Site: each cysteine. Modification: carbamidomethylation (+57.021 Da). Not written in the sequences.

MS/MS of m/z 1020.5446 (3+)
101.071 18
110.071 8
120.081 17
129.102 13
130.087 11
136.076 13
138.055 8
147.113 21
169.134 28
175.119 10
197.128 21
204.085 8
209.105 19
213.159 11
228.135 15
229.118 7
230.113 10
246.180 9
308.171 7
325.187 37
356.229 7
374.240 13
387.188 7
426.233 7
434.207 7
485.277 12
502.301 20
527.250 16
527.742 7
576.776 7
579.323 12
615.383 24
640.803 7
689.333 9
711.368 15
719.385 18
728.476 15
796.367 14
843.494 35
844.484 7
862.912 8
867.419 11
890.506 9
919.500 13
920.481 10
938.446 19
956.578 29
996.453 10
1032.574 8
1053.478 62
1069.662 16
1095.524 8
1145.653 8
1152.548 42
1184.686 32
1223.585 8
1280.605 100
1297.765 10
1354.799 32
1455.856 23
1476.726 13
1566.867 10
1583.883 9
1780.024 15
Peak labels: -
Rank 1: none found

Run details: The specimen is from Mus musculus. Sample conditions: genotype: wild type; material: forebrain; extract: integral membrane fraction (carbonate-extracted); time: adult. The digestion used trypsin.